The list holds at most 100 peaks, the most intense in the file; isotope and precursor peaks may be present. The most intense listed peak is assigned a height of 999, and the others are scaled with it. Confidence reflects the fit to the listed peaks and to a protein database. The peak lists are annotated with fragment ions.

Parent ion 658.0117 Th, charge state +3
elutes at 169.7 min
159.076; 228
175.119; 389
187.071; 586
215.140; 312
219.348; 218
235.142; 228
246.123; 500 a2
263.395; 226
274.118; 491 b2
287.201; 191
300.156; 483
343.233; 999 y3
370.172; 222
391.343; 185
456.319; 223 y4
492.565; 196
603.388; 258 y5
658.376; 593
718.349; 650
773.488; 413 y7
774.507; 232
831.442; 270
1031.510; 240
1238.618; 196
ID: SWYDLTSQAFAVFLPVK - probable
Chemical formula: C96H138N20O25; Theoretical neutral mass: 1971.0142 Da; Precursor mass error: -0.5 ppm; Share of listed intensity explained: 34%; Protein: GMP synthase [glutamine-hydrolyzing] (guaA, Q1LND0); Residues: 453-469; Organism: Cupriavidus metallidurans; Order not shown by the fragments: S1-W2, Y3-F10, A11-V12, P15-K17

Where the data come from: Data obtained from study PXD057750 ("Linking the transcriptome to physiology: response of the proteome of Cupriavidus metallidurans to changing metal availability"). The sample was obtained from Cupriavidus metallidurans CH34. Recorded for this sample: medium: Tris-buffered mineral salt medium with sodium gluconate. Proteolytic enzyme: trypsin. Acquisition details: instrument Orbitrap Exploris 480, fragmentation HCD.